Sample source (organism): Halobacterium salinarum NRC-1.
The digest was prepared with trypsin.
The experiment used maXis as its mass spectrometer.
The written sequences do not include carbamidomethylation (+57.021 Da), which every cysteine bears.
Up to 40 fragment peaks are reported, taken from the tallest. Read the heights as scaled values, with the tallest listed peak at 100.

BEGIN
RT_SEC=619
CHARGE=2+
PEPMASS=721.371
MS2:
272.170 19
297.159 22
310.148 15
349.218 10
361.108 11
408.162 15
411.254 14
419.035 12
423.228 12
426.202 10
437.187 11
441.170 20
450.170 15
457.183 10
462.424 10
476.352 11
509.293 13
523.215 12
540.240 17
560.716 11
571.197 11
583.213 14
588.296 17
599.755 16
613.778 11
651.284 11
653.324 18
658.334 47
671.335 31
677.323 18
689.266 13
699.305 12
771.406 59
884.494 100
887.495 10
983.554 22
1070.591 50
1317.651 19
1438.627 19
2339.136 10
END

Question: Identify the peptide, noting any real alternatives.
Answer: NEQSVLIASNNPR
Probability: 0.99

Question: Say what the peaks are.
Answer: 272.170 y2; 441.170 b4-H2O; 540.240 b5-H2O; 653.324 b6-H2O; 658.334 y6; 671.335 b6; 771.406 y7; 884.494 y8; 983.554 y9; 1070.591 y10

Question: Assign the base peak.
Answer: m/z 884.494 = y8; the last 8 residues (LIASNNPR), charge 1+.

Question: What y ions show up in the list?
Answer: y2, y6, y7, y8, y9 and y10.

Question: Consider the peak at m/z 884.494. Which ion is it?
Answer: The identity of the m/z 884.494 peak is y8: the last 8 residues (LIASNNPR), charge 1+.